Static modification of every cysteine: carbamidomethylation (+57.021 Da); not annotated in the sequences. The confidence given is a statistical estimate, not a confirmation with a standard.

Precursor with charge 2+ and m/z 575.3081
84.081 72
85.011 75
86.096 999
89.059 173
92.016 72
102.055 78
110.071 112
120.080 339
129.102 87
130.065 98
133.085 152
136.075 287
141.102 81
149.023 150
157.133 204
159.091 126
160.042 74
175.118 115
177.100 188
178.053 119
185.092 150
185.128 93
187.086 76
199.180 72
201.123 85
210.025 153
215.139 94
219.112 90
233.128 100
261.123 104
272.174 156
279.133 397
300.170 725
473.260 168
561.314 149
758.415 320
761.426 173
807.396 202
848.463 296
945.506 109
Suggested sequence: GFPSSICLLR
Confidence: 0.99
Alternatives: nothing close
Modifications: only the fixed ones; Elemental formula: C51H84N14O14S; Calculated mass: 1148.6012 Da; Mass error: +0.4 ppm; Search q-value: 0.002; Species: Mus musculus
Interpreted peaks:
84.081 72 ?
85.011 75 ?
86.096 999 immonium L/I
89.059 173 ?
92.016 72 ?
102.055 78 ?
110.071 112 ?
120.080 339 immonium F
129.102 87 ?
130.065 98 ?
133.085 152 ?
136.075 287 ?
141.102 81 ?
149.023 150 ?
157.133 204 ?
159.091 126 ?
160.042 74 ?
175.118 115 y1
177.100 188 a2
178.053 119 ?
185.092 150 ?
185.128 93 ?
187.086 76 b2-18
199.180 72 ?
201.123 85 ?
210.025 153 ?
215.139 94 ?
219.112 90 ?
233.128 100 ?
261.123 104 ?
272.174 156 ?
279.133 397 ?
300.170 725 ?
473.260 168 y8(2+)
561.314 149 y4
758.415 320 ?
761.426 173 y6
807.396 202 ?
848.463 296 y7
945.506 109 y8

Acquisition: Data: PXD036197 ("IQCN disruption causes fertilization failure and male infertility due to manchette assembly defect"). Species sampled: Mus musculus. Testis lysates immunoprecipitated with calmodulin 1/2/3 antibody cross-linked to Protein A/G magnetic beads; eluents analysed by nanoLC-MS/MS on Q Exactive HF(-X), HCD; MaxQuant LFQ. Sample details: strain: C57BL/6J; material: testis; time: 8 weeks of age; extract: calmodulin immunoprecipitation eluate. Digestion: trypsin. MS instrument: Q Exactive HF. The software merged each recognised isotope cluster into one peak at charge 1.